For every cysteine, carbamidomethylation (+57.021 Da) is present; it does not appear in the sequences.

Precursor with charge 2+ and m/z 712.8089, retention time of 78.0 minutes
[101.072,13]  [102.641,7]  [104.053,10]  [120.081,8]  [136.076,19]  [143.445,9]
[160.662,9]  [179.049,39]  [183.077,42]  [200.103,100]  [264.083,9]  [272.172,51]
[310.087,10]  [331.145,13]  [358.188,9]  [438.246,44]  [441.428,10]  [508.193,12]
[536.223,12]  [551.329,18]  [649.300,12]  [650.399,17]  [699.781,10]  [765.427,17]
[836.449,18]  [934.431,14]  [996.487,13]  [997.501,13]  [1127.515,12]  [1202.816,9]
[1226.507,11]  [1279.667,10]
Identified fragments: 272.172 -> y2+ +PR | 536.223 -> y4+ +PS[Phospho] | 649.300 -> y5+ +L | 934.431 -> y8+ +ADV | 200.103 -> b2+ +AQ | 331.145 -> b3+ +M | 438.246 -> y4-H3PO4+ | 551.329 -> y5-H3PO4+ | 650.399 -> y6-H3PO4+ | 765.427 -> y7-H3PO4+ | 836.449 -> y8-H3PO4+ | 996.487 -> y9-H3PO4+ | 1127.515 -> y10-H3PO4+ | 183.077 -> b2-NH3+ | 101.072 -> Q immonium | 104.053 -> M immonium
Matches:
1) AQMCADVLPS[Phospho]PR: very high, 99%
Formula: C55H94N17O21PS2
Monoisotopic mass: 1423.5989 Da
Bonds covered: 6 of 11
Protein: DNA topoisomerase 2-alpha (Top2a, Q01320)
Protein's organism: Mus musculus
Neutral mass: 1423.603 Da
Order not shown by the fragments: A1-Q2, A5-V7, P9-S10, P11-R12

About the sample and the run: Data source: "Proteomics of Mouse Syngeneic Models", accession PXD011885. Biological source: Mus musculus. Lysis in 100 mM sodium carbonate; 20,000 g pellet as membrane fraction solubilised in RIPA; FASP digestion with trypsin/LysC; nano-LC C18 EASY-Spray column on Q Exactive, label-free (LFQ). Recorded for this sample: strain: MC38; tumor type: colorectal cancer; extract: membrane-enriched fraction. For digestion, trypsin was used. Spectra from Q Exactive, fragmentation method HCD.